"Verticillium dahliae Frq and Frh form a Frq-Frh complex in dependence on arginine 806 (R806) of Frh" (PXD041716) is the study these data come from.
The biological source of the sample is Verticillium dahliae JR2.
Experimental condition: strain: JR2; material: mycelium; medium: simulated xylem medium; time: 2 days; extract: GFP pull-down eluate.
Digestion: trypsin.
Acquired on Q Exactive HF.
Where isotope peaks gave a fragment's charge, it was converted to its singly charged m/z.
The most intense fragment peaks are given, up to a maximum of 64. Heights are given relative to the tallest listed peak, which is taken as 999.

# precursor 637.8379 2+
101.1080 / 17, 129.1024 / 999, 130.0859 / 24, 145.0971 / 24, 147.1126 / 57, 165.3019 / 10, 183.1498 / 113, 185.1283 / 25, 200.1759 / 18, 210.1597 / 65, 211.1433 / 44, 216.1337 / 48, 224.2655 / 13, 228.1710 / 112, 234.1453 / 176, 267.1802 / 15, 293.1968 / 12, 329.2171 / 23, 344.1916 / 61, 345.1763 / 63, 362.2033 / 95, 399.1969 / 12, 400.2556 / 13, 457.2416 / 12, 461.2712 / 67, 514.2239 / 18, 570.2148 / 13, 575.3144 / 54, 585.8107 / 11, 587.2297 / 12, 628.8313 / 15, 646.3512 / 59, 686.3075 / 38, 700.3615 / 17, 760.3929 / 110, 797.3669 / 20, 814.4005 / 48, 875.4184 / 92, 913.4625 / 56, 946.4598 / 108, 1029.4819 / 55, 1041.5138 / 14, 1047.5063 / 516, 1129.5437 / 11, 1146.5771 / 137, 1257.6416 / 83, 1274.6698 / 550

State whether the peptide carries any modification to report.
No modifications to list.

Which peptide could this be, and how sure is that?
KVTADNANVQSK 99%

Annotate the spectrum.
{"101.1080": "a1", "129.1024": "y1-H2O", "130.0859": "y1-NH3", "147.1126": "y1", "200.1759": "a2", "210.1597": "b2-H2O", "211.1433": "b2-NH3", "216.1337": "y2-H2O", "228.1710": "b2", "234.1453": "y2", "329.2171": "b3", "344.1916": "y3-H2O", "345.1763": "y3-NH3", "362.2033": "y3", "399.1969": "b8-NH3++", "400.2556": "b4", "457.2416": "b9++", "461.2712": "y4", "575.3144": "y5", "628.8313": "precursor-H2O++", "646.3512": "y6", "700.3615": "b7", "760.3929": "y7", "797.3669": "b8-NH3", "814.4005": "b8", "875.4184": "y8", "913.4625": "b9", "946.4598": "y9", "1029.4819": "y10-H2O", "1047.5063": "y10", "1129.5437": "y11-NH3", "1146.5771": "y11", "1274.6698": "precursor"}

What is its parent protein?
nitric oxide dioxygenase (BJF96_g9975, A0A2J8EPV9), residues 367 to 378 (other genes whose proteins hold it: 1).

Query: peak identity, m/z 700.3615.
The peak at m/z 700.3615 comes from b7, that is, the first 7 residues (KVTADNA), charge 1+.

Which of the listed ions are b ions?
b2, b3, b4, b7, b8 and b9.

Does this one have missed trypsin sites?
Missed sites: 1, after K1.